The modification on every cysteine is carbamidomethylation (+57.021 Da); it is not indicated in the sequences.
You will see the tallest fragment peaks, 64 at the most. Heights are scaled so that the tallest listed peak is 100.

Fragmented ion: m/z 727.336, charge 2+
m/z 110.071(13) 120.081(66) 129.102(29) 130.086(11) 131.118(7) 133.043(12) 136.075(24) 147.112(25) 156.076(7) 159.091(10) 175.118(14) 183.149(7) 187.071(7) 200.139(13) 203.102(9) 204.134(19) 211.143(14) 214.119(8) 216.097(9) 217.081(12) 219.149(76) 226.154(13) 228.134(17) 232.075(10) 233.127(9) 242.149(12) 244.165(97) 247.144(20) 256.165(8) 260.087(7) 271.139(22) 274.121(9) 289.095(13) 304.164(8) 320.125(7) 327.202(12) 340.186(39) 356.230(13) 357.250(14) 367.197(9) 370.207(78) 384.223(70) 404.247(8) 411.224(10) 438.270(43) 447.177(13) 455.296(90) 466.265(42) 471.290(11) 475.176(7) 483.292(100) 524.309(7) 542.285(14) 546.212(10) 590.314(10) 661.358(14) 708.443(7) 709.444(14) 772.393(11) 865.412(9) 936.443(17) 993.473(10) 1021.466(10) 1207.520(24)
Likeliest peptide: FVGENDMAADSIGK [firm]
Theoretical neutral mass: 1452.6555 Da
Matched intensity: 24%
Backbone bonds with an ion: 8 of 13
Stretches of unproven order: F1-V2, N5-M7, A9-D10, S11-I12
Ions assigned: y1 147.11; y2 204.13; y4 404.25; y6 590.31; y7 661.36; y10 1021.47; y12 1207.52; b2 247.14; b3 304.16; y1-H2O 129.10; y1-NH3 130.09; a2 219.15; int MAA 274.12; imm. F 120.08

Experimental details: Taxon: Arabidopsis thaliana. Recorded for this sample: material: anthers; time: flower stage 12-15; genotype: QQS overexpression (35S:QQS-GFP); extract: anti-GFP immunoprecipitation. The digesting enzyme was trypsin. Peptides were fragmented with HCD and the spectra were recorded on LTQ.